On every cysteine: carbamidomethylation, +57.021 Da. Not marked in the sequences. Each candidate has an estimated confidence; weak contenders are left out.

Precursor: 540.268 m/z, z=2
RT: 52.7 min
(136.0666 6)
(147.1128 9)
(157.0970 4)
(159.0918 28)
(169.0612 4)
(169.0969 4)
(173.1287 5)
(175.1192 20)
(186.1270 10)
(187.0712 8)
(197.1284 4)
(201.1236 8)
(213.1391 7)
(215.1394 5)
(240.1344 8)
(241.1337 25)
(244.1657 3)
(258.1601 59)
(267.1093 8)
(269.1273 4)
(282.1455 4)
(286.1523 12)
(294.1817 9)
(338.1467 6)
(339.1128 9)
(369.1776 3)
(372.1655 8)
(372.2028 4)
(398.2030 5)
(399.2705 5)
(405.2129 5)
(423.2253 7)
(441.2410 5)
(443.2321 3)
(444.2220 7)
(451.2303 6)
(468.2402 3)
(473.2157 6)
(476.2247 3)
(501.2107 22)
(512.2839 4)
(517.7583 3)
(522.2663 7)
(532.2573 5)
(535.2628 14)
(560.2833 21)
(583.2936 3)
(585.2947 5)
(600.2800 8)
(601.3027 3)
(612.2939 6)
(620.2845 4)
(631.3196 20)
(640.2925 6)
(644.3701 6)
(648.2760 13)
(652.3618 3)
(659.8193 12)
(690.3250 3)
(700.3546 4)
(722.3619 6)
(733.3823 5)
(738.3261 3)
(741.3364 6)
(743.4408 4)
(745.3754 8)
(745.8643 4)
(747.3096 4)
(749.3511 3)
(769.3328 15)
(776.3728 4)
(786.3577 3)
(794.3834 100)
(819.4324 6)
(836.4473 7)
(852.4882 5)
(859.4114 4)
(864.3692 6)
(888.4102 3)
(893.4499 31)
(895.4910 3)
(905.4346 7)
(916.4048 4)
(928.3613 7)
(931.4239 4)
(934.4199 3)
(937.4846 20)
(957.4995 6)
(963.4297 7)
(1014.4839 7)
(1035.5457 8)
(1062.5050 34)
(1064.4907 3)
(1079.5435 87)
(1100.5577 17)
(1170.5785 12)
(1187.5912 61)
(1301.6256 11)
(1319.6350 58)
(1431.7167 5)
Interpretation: WVYAHEFK (99%)
PTMs: none
Chemical formula: C54H70N12O12
Intensity explained: 31%
Bond coverage: 7 of 7
From protein: Prostaglandin reductase 1 (g.15694, A0A1B6H016)
Observed mass: 1078.521 Da
Order not shown by the fragments: none
Annotation:
- y1, 147.1128
- imm(W), 159.0918
- a2, 258.1601
- b2, 286.1523
- y2, 294.1817
- AHE internal, 338.1467
- YAH internal, 372.1655
- y3-H2O, 405.2129
- y3, 423.2253
- YAHE internal, 501.2107
- y4, 560.2833
- y5, 631.3196
- y6-H2O, 776.3728
- b6, 786.3577
- y6, 794.3834
- y7, 893.4499

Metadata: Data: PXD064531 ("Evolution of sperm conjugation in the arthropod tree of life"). Sample conditions: organism: Cuerna striata; material: spermatostyles (pooled from several males); extract: SDS-PAGE gel slice, in-gel tryptic digest; fraction: gel slice 3. The enzyme used for digestion was trypsin. Spectra from Orbitrap Fusion Lumos.